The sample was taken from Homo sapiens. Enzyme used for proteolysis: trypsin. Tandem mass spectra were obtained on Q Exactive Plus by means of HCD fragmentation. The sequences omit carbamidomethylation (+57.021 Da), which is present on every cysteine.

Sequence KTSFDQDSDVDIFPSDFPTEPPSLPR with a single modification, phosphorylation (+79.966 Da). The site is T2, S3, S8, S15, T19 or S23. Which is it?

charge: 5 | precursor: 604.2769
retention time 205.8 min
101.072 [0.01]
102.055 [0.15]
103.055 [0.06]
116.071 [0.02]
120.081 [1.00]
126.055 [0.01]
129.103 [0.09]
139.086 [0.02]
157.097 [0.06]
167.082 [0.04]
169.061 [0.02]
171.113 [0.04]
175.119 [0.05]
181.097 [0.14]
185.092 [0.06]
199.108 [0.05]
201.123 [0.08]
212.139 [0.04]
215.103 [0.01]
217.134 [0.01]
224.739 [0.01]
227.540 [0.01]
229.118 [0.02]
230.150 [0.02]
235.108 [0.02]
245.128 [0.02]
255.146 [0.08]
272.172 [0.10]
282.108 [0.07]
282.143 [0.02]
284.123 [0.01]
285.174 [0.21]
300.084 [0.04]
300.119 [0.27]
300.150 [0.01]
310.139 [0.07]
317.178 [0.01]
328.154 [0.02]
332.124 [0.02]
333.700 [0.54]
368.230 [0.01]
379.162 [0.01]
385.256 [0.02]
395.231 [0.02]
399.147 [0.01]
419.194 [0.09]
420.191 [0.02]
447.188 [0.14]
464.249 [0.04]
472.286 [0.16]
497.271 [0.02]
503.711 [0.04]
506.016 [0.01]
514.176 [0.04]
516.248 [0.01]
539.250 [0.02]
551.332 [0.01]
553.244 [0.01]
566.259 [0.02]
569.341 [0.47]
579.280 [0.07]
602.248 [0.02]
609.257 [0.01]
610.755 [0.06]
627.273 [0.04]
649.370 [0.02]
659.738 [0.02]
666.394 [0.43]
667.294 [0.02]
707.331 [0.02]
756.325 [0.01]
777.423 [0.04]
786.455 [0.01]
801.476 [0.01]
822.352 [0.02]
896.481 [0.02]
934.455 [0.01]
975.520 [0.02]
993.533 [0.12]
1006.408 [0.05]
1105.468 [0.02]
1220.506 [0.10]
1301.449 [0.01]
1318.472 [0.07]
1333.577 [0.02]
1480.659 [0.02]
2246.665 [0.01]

ion(s): b4 at 464.249, b5 at 579.280 and b7 at 822.352 | fits: S8 | does not fit: S3. Looking at b4 at 464.249, b5 at 579.280 and b7 at 822.352, the match is with S8, not with T2. Localization to S8 is in line with b11 2+ at 659.738 and b11 at 1318.472; localization to S15 is not. KTSFDQDS(+79.97)DVDIFPSDFPTEPPSLPR, modified at S8.

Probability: 99%
Matched peaks: imm F 120.081, y6 2+ 333.700, y5 569.341, y6 666.394, int(PSD) 300.119, y5 2+ 285.174, y4 472.286, imm E 102.055, int(PT-H2O) 181.097, int(FPSD) 447.188, y9 993.533, b11-H3PO4 1220.506, y2 272.172, y2-NH3 255.146, int(SL) 201.123, b11 1318.472, int(PSD-H2O) 282.108, b5 579.280, b11-H3PO4 2+ 610.755, int(PS-CO) 157.097, int(PS) 185.092, b9-H3PO4 1006.408, int(PT) 199.108, y1 175.119, int(PS-H2O) 167.082, int(PT-CO) 171.113, b9-H3PO4 2+ 503.711, b2-H2O 212.139, y7-H2O 777.423, b4 464.249, y9 2+ 497.271, y3 385.256, y9-H2O 975.520, b13-H3PO4 1480.659, int(PPSL) 395.231, y6-NH3 649.370, int(PPS) 282.143, b12-H3PO4 1333.577, b7 822.352, y8 896.481, b11 2+ 659.738, b12-H3PO4 2+ 667.294, b10-H3PO4 1105.468, b2 230.150, int(SF) 235.108, int(DI) 229.118, b6 707.331, int(FP) 245.128, y5-H2O 551.332, imm Q 101.072, b11-NH3 1301.449, b3 317.178, y3-NH3 368.230, int(FP-CO) 217.134, b3-NH3 300.150, b10-H3PO4 2+ 553.244, int(DV) 215.103